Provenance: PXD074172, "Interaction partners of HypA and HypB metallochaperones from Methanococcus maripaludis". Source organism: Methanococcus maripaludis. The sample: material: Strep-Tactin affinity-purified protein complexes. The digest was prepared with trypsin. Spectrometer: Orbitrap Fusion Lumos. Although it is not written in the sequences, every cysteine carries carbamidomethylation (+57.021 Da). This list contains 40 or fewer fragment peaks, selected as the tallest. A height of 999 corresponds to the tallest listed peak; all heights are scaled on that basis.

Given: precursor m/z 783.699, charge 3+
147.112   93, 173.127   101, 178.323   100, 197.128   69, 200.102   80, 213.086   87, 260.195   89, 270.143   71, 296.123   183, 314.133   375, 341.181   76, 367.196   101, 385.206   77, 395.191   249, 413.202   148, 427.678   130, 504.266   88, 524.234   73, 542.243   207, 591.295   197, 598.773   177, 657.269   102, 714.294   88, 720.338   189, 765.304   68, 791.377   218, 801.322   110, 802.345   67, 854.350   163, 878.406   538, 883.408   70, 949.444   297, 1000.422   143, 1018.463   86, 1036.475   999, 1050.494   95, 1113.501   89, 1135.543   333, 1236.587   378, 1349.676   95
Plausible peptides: {"(+26.02)-EGTVEDGSAQITVSASAESDEIK": "90%"}
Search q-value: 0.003
Source protein: S-layer protein (TIGR01564 family) (HNP95_001209, A0A7J9PWD1)
Neutral mass: 2348.075 Da
Peak annotations: {"1036.475": "y10", "878.406": "y8", "1236.587": "y12", "314.133": "b3", "1135.543": "y11", "949.444": "y9", "395.191": "b4-H2O", "791.377": "y7", "542.243": "b5", "591.295": "y5", "720.338": "y6", "296.123": "b3-H2O", "854.350": "b9-H2O", "413.202": "b4", "1000.422": "b10", "801.322": "b8", "657.269": "b6", "1349.676": "y13", "147.112": "y1", "1113.501": "b11", "260.195": "y2", "714.294": "b7", "504.266": "y4", "213.086": "b2", "1018.463": "y10-H2O", "200.102": "internal-AQ", "385.206": "a4", "524.234": "b5-H2O"}